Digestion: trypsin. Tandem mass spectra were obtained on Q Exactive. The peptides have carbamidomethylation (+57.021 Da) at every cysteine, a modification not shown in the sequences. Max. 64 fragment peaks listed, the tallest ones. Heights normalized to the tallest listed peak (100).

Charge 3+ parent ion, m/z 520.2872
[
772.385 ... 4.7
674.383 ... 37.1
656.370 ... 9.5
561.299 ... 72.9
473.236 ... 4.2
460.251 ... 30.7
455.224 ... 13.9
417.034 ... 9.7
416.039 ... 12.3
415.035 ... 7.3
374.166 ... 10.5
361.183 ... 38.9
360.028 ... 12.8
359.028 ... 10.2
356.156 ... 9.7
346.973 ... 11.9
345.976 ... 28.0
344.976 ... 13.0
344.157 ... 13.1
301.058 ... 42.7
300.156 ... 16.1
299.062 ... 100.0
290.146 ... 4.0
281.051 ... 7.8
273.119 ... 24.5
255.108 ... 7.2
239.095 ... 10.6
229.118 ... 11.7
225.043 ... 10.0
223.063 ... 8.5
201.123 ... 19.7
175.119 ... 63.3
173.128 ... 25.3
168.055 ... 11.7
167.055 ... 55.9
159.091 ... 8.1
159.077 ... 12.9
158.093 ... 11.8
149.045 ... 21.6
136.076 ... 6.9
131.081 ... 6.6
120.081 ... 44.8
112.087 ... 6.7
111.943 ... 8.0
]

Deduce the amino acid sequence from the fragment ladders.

The precursor, m/z 520.2872 with charge state 3+, has neutral mass 1557.840 Da.

y ladder, read from the C-terminal end, beginning with water plus a proton (19.018):
y1 175.119: +156.101 = R
y2 290.146: +115.027 = D
y3 361.183: +71.037 = A
y4 460.251: +99.068 = V
y5 561.299: +101.048 = T
y6 674.383: +113.084 = L/I
What is left from the last y ion to MH+: 884.46 = unidentified residues

b ions: N-terminus first, starting mass one proton (1.007):
b2 159.077: +158.070 = a gap that may be A + S, or G + T (this step gives no order)
b3 273.119: +114.042 = N
b4 374.166: +101.047 = T
b5 473.236: +99.070 = V
b? 772.385: +299.149 = a gap that may be L/I + W (this step gives no order)

The complement of y 674.383 lies 113.09 from b 772.385: L/I

Partial sequence: <gap 158.070>NTV<gap 299.149>LLTVADR. Leu and Ile weigh the same, so both are written L.

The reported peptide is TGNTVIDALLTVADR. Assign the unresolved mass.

158.070 Da is TG, whose residues add up to 158.069.
299.149 Da is IDA, whose residues add up to 299.148.
The peptide's calculated mass is 1557.836 Da.

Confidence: firm, 99%
What each peak is:
* 175.119 = y1
* 290.146 = y2
* 361.183 = y3
* 460.251 = y4
* 561.299 = y5
* 674.383 = y6
* 159.077 = b2
* 273.119 = b3
* 374.166 = b4
* 473.236 = b5
* 772.385 = b8
* 158.093 = y1-NH3
* 344.157 = y3-NH3
* 656.370 = y6-H2O
* 255.108 = b3-H2O
* 356.156 = b4-H2O
* 455.224 = b5-H2O
* 131.081 = a2
* 173.128 = int(TV-CO)
* 201.123 = int(TV)
* 229.118 = int(ID)
* 300.156 = int(IDA)
* 112.087 = immonium R-NH3